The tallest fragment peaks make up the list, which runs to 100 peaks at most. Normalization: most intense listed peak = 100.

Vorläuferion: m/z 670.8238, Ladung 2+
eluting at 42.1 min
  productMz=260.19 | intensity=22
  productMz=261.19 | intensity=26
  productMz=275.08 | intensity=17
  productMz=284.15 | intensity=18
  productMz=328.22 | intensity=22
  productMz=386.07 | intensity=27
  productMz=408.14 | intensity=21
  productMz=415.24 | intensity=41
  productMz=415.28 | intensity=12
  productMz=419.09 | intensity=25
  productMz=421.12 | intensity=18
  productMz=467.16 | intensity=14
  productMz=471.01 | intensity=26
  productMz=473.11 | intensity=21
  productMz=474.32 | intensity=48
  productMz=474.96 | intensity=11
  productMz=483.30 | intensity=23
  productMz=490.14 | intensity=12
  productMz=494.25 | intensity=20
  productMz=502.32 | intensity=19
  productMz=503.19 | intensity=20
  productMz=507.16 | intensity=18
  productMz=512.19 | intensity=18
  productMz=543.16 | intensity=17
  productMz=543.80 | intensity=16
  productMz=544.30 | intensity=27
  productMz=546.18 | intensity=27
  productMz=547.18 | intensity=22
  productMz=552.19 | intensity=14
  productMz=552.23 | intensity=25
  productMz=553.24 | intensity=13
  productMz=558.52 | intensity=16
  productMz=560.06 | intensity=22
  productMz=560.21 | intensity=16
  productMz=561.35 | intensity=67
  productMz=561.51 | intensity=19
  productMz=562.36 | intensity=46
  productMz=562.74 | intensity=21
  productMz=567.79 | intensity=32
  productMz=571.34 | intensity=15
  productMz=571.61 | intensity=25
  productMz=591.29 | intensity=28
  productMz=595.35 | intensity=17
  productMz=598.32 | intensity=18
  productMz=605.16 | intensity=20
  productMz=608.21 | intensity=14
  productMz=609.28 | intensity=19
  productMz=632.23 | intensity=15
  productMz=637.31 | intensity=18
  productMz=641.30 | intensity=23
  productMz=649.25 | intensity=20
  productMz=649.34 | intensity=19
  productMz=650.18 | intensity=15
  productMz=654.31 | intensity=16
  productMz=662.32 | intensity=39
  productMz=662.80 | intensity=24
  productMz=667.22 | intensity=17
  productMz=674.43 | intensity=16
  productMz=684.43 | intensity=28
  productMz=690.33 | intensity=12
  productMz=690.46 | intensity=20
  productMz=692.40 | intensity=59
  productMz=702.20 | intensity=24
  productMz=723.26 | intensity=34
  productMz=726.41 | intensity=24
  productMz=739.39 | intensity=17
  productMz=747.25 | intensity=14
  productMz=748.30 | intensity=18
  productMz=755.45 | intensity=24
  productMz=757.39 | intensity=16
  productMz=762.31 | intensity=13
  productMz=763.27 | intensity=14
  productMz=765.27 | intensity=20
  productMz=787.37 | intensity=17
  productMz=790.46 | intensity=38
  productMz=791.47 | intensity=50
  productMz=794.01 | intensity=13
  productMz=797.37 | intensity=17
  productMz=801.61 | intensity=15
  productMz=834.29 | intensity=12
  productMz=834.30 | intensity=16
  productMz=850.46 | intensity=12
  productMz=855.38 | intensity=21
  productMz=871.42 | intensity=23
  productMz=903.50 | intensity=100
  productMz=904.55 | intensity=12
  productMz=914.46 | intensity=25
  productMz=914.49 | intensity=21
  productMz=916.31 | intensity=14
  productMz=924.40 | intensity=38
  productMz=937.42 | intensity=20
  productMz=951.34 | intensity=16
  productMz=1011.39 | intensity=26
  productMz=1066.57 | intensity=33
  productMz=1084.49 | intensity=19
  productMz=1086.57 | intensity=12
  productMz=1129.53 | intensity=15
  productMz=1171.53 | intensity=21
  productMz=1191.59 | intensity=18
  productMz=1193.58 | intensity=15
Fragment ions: 260.19 -> y2+ | 474.32 -> y4+ | 561.35 -> y5+ | 674.43 -> y6+ | 903.50 -> y8+ | 1066.57 -> y9+ | 275.08 -> b2+ | 552.19 -> b4+ | 667.22 -> b5+ | 421.12 -> b3-NH3+ | 650.18 -> b5-NH3+ | 763.27 -> b6-NH3+ | 951.34 -> b8-NH3+ | 662.32 -> p-NH3++
Rank 1: C(cam)NYNDISTLLK
Assignment confidence: 0.99
Modifications: carbamidomethylation on C1 | Calculated mass: 1339.6442 Da | Error: -8.3 ppm | Explained intensity: 19% | Bond coverage: 7 of 10 | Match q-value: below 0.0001 | Observed mass: 1339.633 Da

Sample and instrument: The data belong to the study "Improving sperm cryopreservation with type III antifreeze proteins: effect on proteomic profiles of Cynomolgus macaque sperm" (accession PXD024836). Recorded for this sample: organism: Macaca fascicularis; material: sperm. The enzyme used for digestion was trypsin. Acquired on timsTOF Pro.